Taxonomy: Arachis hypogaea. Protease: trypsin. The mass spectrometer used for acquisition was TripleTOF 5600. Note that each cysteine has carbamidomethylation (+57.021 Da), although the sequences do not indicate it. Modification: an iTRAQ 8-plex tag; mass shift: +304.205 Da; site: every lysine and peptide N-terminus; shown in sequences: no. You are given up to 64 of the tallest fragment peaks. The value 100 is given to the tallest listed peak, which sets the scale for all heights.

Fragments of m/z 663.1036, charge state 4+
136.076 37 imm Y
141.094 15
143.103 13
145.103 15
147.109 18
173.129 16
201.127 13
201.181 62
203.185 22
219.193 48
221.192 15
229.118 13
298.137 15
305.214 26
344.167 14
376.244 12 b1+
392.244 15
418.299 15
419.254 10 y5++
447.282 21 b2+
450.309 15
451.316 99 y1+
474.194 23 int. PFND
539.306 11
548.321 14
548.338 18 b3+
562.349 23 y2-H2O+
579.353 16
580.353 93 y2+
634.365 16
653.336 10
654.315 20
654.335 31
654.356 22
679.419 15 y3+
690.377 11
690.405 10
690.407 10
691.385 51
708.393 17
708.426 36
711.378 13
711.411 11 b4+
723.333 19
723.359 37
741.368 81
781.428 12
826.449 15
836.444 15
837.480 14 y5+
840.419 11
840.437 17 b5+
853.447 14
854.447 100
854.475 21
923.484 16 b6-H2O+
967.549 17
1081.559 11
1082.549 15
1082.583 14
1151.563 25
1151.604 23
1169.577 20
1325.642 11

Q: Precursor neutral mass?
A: 2648.385 Da = 4 × (m/z − 1.00728).

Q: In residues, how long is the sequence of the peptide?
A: A total of 19 residues.

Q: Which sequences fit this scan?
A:
- AATYETLTAPFNDLSAVEK (prob. 99%)